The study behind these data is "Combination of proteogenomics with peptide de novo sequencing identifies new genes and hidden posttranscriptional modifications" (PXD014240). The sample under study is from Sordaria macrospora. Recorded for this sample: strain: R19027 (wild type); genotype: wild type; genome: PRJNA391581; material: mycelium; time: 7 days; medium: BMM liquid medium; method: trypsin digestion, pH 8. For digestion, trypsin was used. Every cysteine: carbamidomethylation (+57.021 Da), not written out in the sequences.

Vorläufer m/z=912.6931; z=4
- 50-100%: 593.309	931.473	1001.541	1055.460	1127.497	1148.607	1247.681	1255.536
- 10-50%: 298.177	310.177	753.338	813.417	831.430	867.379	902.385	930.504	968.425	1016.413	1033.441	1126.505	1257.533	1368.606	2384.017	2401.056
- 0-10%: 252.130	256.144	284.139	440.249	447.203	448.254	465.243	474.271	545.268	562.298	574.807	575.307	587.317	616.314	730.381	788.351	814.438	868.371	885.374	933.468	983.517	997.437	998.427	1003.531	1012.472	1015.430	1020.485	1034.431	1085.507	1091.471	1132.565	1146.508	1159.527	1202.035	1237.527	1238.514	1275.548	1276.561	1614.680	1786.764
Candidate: KVGYNPATVAFVPISGFNGDNMLEASTNCPWYK
Match probability: 0.90
Molecular formula: C165H243N41O49S2 | Calculated mass: 3646.7225 Da | Mass error: +5.7 ppm | Explained intensity: 67% | Bond coverage: 16 of 32 | Protein: Elongation factor 1-alpha (TEF, Q09069) | Taxon: Sordaria macrospora | Observed mass: 3646.743 Da | Stretches of unproven order: K1-Y4, P6-A7, P13-L23, P30-W31, Y32-K33
Assignments: 256.144 [int PW-CO], 284.139 [int PW], 298.177 [int PIS], 310.177 [y2], 440.249 [int PATVA], 447.203 [int PWY], 448.254 [b4], 545.268 [b5-NH3], 562.298 [b5], 574.807 [b11²⁺], 587.317 [int PATVAF], 593.309 [y4], 730.381 [b7], 753.338 [y5], 813.417 [b8-H2O], 831.430 [b8], 867.379 [y6], 930.504 [b9], 968.425 [y7], 1001.541 [b10], 1015.430 [y17-NH3²⁺], 1055.460 [y8], 1126.505 [y9], 1148.607 [b11], 1237.527 [y10-H2O], 1238.514 [y10-NH3], 1247.681 [b12], 1255.536 [y10], 2384.017 [y21-NH3], 2401.056 [y21]